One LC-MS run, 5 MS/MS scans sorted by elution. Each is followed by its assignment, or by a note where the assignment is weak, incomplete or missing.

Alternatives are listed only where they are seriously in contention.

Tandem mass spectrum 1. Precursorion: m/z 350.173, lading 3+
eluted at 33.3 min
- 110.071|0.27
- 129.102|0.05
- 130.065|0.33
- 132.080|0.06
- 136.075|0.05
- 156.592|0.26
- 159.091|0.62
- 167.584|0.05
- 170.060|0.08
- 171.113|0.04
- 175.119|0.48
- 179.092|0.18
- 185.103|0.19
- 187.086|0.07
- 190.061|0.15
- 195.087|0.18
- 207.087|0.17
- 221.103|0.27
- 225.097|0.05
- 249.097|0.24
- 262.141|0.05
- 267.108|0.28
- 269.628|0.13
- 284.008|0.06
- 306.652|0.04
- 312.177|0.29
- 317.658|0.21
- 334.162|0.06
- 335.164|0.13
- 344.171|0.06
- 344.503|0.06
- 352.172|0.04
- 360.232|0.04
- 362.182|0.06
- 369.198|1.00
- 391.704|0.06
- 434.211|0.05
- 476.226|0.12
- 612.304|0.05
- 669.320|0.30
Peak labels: y1 +R (175.119) | y2 +H (312.177) | y2 2+ (156.592) | y3 +G (369.198) | y3 2+ (185.103) | y5 +GW (612.304) | y5 2+ (306.652) | y6 +G (669.320) | y6 2+ (335.164) | y7 2+ +L (391.704) | b2 +[Acetyl]-SH (267.108) | y3-NH3 (352.172) | y4-NH3 2+ (269.628) | b2-H2O (249.097) | b3-H2O (362.182) | b5-H2O (476.226) | precursor-H2O 3+ (344.171) | int. LG (171.113) | int. GH (195.087) | imm(H) (110.071) | imm(W) (159.091) | precursor-H2O 3+ M+1 (344.503)
Suggested sequence: [Acetyl]-SHLGGWGHR, confident
Cleavages seen: 6 of 8

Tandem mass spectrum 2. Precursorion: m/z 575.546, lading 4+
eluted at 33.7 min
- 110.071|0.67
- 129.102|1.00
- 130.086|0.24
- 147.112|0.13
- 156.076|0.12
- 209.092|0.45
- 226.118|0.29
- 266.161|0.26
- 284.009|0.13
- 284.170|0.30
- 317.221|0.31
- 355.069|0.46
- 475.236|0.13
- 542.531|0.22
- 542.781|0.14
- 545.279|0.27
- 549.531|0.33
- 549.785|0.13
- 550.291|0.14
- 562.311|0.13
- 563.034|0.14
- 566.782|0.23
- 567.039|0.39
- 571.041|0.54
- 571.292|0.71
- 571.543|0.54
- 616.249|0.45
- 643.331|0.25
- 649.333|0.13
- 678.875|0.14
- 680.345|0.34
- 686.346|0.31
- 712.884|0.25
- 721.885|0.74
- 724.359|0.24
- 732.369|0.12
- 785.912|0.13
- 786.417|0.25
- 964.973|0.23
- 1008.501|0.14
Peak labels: y1 +K (147.112) | y2 +H (284.170) | y12 2+ (721.885) | y13 2+ +Q (785.912) | y16 3+ +EDL (643.331) | y17 3+ +E (686.346) | b5 (616.249) | b17 2+ (1008.501) | y1-H2O (129.102) | y1-NH3 (130.086) | y2-H2O (266.161) | y12-H2O 2+ (712.884) | b2-NH3 (226.118) | precursor-H2O 4+ (571.041) | precursor-NH3 4+ (571.292) | imm(H) (110.071) | precursor-NH3 4+ M+1 (571.543)
Suggested sequence: NKEEDLQSTKEERFPAIHK, probable
Cleavages seen: 7 of 18

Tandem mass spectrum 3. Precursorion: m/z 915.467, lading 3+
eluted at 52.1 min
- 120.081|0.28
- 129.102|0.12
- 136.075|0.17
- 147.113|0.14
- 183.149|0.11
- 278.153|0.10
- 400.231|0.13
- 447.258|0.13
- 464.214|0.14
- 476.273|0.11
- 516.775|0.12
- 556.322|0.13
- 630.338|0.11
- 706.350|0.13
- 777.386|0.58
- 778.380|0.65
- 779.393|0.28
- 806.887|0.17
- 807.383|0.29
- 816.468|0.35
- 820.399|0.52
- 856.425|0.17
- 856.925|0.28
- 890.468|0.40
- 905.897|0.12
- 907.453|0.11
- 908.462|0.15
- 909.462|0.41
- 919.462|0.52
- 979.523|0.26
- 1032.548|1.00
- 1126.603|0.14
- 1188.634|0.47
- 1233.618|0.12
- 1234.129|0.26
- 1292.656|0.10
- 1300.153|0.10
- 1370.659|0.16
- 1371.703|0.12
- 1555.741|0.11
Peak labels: y1 +K (147.113) | y2 +M (278.153) | y4 +GE (464.214) | y6 +NK (706.350) | y7 +N (820.399) | y8 +V (919.462) | y9 +I (1032.548) | y9 2+ (516.775) | y11 +GV (1188.634) | y12 2+ +A (630.338) | b3 +RKD (400.231) | b5 +GV (556.322) | b7 +FL (816.468) | b8 +Y (979.523) | b9 +F (1126.603) | b11 +ED (1370.659) | b13 +NA (1555.741) | b13 2+ (778.380) | b14 2+ +G (806.887) | b15 2+ +V (856.425) | b22 2+ (1233.618) | y1-H2O (129.102) | precursor-NH3 3+ (909.462) | imm(F) (120.081) | imm(Y) (136.075) | b14 2+ M+1 (807.383) | b15 2+ M+1 (856.925) | b22 2+ M+1 (1234.129)
Suggested sequence: RKDGVFLYFEDNAGVIVNNKGEMK with an M+1 precursor, probable
Cleavages seen: 16 of 23

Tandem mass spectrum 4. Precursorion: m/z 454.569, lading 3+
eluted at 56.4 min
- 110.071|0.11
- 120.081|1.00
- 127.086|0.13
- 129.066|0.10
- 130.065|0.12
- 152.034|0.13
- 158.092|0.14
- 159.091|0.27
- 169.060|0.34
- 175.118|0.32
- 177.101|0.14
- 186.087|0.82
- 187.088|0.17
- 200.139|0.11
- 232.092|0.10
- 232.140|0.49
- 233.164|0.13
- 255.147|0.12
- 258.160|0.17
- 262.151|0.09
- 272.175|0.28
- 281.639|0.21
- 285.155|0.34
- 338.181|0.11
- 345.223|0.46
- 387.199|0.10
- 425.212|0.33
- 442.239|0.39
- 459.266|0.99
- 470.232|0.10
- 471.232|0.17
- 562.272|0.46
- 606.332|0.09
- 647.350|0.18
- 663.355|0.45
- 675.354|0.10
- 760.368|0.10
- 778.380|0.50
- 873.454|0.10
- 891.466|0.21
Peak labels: y1 +R (175.118) | y2 +G (232.140) | y3 +L (345.223) | y4 +N (459.266) | y5 +F (606.332) | y6 +G (663.355) | y7 +N[Deamidated] (778.380) | y8 +I (891.466) | b2 +GQ (186.087) | b3 +V (285.155) | b4 +W (471.232) | y4-NH3 (442.239) | b2-NH3 (169.060) | a2 (158.092) | imm(F) (120.081) | imm(W) (159.091)
Suggested sequence: GQVWIN[Deamidated]GFNLGR, confident
Cleavages seen: 10 of 11

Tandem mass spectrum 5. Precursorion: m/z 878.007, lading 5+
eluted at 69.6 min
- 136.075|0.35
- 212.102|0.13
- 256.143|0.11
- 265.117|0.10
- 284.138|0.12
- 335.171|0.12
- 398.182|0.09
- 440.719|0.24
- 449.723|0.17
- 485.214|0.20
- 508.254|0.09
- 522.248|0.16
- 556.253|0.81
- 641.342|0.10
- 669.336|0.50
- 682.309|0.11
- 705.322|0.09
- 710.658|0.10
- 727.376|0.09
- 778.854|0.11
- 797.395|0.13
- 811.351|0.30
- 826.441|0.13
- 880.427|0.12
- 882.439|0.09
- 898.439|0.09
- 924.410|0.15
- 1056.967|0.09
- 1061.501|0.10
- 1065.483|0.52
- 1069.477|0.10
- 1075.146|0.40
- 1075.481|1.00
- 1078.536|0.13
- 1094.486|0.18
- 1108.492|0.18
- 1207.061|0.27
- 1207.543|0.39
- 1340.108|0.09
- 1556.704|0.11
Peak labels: y5 (727.376) | y6 +V (826.441) | y8 +HD (1078.536) | y11 2+ +SED (705.322) | y12 +F (1556.704) | y12 2+ (778.854) | y14 2+ +YQ (924.410) | y17 2+ +PGQ (1065.483) | y17 3+ (710.658) | y19 2+ +PW (1207.061) | y21 2+ +HE (1340.108) | y25 3+ (1075.146) | y8-NH3 (1061.501) | y17-NH3 2+ (1056.967) | b9-H2O (882.439) | int. PWN (398.182) | int. PWNFH (682.309) | int. PWNFHE (811.351) | imm(Y) (136.075) | y25 3+ M+1 (1075.481)
Suggested sequence: MAGLNAIQTYVPWNFHEPWPGQYQFSEDHDVEYFLR with an M+1 precursor, possible or MAGLNAIQTYVPWN[Deamidated]FHEPWPGQYQFSEDHDVEYFLR, unlikely or MAGLN[Deamidated]AIQTYVPWNFHEPWPGQYQFSEDHDVEYFLR, unlikely or MAGLNAIQ[Deamidated]TYVPWNFHEPWPGQYQFSEDHDVEYFLR, unlikely

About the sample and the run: The sample was obtained from Homo sapiens. Digested with trypsin. Fragmentation was carried out by HCD.